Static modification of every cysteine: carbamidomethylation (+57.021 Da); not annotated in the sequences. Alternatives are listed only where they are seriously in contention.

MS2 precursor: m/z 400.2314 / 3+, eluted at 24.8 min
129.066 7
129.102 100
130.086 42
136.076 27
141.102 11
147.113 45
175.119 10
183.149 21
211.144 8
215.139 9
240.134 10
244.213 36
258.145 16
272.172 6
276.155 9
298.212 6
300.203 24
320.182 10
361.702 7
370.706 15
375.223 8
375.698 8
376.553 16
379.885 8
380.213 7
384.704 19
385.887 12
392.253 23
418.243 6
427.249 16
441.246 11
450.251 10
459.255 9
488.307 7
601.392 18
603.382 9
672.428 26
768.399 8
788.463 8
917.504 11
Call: APIEGQSQLKK
Match confidence: 0.90
Mods: none
Molecular formula: C52H91N15O17
Calculated mass: 1197.6717 Da
Precursor error: +0.5 ppm
Source protein: Alcohol dehydrogenase, putative (EHI_166490, C4M7F5)
Protein positions: 315-325
Neutral mass: 1197.672 Da
Assigned peaks: 147.11 is y1; 603.38 is y5; 788.46 is y7; 917.50 is y8; 459.26 is y8++; 376.55 is y10+++; 129.10 is y1-H2O; 130.09 is y1-NH3; 450.25 is y8-H2O++; 141.10 is a2
Further peaks fit a co-eluting peptide: KALIVEK, charge 2, m/z 400.77; its peaks: 276.16 is y2; 375.22 is y3; 488.31 is y4; 601.39 is y5; 672.43 is y6

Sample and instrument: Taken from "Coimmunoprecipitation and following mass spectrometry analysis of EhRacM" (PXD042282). The sample was sourced from Entamoeba histolytica HM-1:IMSS. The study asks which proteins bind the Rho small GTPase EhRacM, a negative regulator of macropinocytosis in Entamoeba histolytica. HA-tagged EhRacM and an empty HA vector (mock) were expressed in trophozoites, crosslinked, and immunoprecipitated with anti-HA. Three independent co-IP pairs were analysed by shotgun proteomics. Experimental condition: strain: HM-1:IMSS; material: trophozoites; genotype: empty vector (pEhEx-HA mock); treatment: DSP crosslinking; medium: BIS medium; extract: anti-HA co-immunoprecipitation eluate. The protease used was trypsin. Tandem mass spectra were obtained on Orbitrap Fusion Lumos.